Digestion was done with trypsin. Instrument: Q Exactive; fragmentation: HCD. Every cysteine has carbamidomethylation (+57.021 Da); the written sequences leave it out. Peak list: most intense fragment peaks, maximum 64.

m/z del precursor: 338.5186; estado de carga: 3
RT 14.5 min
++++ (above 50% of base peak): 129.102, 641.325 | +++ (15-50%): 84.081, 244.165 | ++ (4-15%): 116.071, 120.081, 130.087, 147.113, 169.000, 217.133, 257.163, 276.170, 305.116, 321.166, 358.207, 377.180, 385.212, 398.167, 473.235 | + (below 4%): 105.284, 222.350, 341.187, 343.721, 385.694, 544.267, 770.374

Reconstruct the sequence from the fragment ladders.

At charge 3+, a precursor m/z of 338.5186 gives a neutral mass of 1012.534 Da.

The y series is read from the C-terminus and starts from water plus a proton (19.018):
y1 147.113: +128.095 = K
y2 244.165: +97.052 = P
y3 358.207: +114.042 = N
y4 473.235: +115.028 = D
y5 544.267: +71.032 = A
y6 641.325: +97.058 = P
The gap from the last y ion to the whole peptide (MH+) is 372.22, which corresponds to a gap (residues unknown)

Combined: [372.22 Da]PADNPK. These steps give only the mass of each gap.

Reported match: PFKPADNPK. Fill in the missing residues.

372.22 = PFK (calculated 372.216)
Whole peptide: calculated 1012.534 Da, measured 1012.534.

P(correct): 99%
Interpreted peaks: imm(K-NH3) at 84.081 | imm(F) at 120.081 | y1-H2O at 129.102 | y1-NH3 at 130.087 | y1 at 147.113 | a2 at 217.133 | y2 at 244.165 | int FK at 276.170 | y6 2+ at 321.166 | y3 at 358.207 | b7-NH3 2+ at 377.180 | y7 2+ at 385.212 | b7 2+ at 385.694 | int PADN at 398.167 | y4 at 473.235 | y5 at 544.267 | y6 at 641.325 | b7 at 770.374